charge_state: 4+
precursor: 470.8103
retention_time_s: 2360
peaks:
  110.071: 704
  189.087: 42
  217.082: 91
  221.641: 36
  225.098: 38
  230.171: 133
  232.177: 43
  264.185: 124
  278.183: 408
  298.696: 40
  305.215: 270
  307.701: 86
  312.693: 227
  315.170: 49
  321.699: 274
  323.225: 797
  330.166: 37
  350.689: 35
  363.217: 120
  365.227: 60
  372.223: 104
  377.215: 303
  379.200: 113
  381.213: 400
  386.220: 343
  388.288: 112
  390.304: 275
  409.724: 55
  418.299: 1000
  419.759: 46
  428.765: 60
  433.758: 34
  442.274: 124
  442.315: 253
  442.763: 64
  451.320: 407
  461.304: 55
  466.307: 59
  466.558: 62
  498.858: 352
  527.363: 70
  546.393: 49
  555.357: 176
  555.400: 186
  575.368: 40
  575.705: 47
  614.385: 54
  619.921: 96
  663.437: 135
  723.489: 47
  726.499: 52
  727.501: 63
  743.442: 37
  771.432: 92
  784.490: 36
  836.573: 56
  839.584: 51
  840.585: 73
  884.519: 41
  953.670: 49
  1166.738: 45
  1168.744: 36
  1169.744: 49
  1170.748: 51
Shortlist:
1. [TMTpro]-IHSEILK[TMTpro]K[TMTpro] (confidence 0.99)
Elemental formula: C68[13C]21H153N15[15N]6O21; Precursor mass error: +2.4 ppm; Matched intensity: 65%; Bond coverage: 7 of 7; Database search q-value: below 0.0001; Stretches of unproven order: none
Ion assignments:
m/z 110.071: immonium H
m/z 189.087: SE-28 internal
m/z 217.082: SE internal
m/z 225.098: HS internal
m/z 278.183: b2(2+)
m/z 305.215: whole tag
m/z 312.693: b3-18(2+)
m/z 321.699: b3(2+)
m/z 330.166: SEI internal
m/z 377.215: b4-18(2+)
m/z 386.220: b4(2+)
m/z 390.304: a1
m/z 418.299: b1
m/z 433.758: b5-18(2+)
m/z 442.315: y2(2+)
m/z 442.763: b5(2+)
m/z 451.320: y1
m/z 466.307: p-18(4+)
m/z 466.558: p-17(4+)
m/z 498.858: y3(2+)
m/z 527.363: a2
m/z 546.393: LK[TMTpro] internal
m/z 555.357: b2
m/z 555.400: y4(2+)
m/z 619.921: y5(2+)
m/z 663.437: y6(2+)
m/z 743.442: a4
m/z 771.432: b4
m/z 884.519: b5

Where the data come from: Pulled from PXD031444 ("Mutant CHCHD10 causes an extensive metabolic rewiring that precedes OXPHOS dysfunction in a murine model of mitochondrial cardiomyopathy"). The specimen is from Mus musculus. Sample details: material: heart. The proteins underwent trypsin digestion. Acquired on Orbitrap Fusion Lumos with HCD.